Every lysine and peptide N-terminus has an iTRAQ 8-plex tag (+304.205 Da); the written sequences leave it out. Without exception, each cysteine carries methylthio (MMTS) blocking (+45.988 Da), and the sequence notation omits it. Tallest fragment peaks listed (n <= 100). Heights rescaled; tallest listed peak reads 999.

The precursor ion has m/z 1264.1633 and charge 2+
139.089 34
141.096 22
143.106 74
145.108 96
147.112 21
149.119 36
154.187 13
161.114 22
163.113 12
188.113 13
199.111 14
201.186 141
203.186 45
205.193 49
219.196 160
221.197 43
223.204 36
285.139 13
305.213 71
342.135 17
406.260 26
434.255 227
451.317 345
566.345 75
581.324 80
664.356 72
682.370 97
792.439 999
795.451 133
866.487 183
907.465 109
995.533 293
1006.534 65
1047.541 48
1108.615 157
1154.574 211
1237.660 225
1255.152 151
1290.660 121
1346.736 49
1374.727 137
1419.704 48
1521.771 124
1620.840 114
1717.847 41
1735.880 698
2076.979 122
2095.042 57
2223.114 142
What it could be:
1. EFTLAEIEHFVDPEDK | very high
Modified residues: only the fixed ones | Chemical formula: C101[13C]14H175N25[15N]2O36 | Bonds covered: 14 of 15 | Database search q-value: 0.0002 | Precursor neutral mass: 2526.312 Da | Order not shown by the fragments: P13-E14
Peaks accounted for: 305.21 is tag ion, 406.26 is a1, 434.26 is b1, 451.32 is y1, 566.35 is y2, 581.32 is b2, 664.36 is b3-H2O, 682.37 is b3, 792.44 is y4, 795.45 is b4, 866.49 is b5, 907.47 is y5, 995.53 is b6, 1006.53 is y6, 1047.54 is y15²⁺, 1108.62 is b7, 1237.66 is b8, 1255.15 is parent-H2O²⁺, 1290.66 is y8, 1374.73 is b9, 1419.70 is y9, 1620.84 is b11, 1735.88 is b12

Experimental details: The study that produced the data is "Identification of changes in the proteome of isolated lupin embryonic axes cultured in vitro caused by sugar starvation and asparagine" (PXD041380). Species in the dataset: Lupinus albus and Lupinus mutabilis. Sample details: material: embryonic axes; time: 96 h in vitro culture; medium: Heller medium. Proteins were proteolysed with trypsin. MS instrument: Q Exactive.